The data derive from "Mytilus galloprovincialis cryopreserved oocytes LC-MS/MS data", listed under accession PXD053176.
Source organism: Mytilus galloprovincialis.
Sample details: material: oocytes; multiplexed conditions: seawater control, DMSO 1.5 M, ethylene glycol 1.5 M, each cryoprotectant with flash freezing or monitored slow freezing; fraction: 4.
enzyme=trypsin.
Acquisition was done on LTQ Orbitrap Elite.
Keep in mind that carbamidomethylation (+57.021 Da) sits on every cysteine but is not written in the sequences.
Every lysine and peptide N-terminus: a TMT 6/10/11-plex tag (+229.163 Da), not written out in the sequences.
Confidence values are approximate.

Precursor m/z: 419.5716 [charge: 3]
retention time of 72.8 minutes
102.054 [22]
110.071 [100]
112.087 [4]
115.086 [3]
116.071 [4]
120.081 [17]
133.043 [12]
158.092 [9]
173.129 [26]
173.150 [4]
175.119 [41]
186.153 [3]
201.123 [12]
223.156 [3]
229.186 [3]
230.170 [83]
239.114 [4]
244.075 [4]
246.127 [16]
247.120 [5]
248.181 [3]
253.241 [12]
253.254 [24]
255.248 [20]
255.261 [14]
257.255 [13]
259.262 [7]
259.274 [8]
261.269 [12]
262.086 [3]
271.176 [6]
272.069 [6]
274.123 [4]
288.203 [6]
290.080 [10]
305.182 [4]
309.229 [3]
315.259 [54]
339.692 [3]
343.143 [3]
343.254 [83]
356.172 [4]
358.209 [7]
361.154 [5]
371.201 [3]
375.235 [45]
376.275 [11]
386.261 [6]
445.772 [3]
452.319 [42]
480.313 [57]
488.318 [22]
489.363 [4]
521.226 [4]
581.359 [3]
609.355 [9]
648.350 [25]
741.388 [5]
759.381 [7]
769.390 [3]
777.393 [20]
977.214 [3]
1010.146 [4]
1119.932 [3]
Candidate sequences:
1) IHECISIR: 99%
Monoisotopic mass: 1255.6910 Da; Precursor error: +1.6 ppm; Explained intensity: 78%; Organism: Mytilus galloprovincialis; Neutral mass: 1255.693 Da
Assigned peaks:
110.07: imm. H
230.17: whole tag
343.25: b1
480.31: b2
315.26: a1
375.24: y3
452.32: a2
175.12: y1
173.13: internal-IS-CO
648.35: y5
488.32: y4
102.05: imm. E
777.39: y6
246.13: internal-CI-CO
133.04: imm. C(cam)
201.12: internal-IS
290.08: internal-EC
609.36: b3
158.09: y1-NH3
759.38: y6-H2O
358.21: y3-NH3
272.07: internal-EC-H2O
288.20: y2
271.18: y2-NH3
741.39: a4
361.15: internal-CIS
274.12: internal-CI
305.18: b3 2+
112.09: imm. R-NH3
581.36: a3
262.09: internal-EC-CO
343.14: internal-CIS-H2O
769.39: b4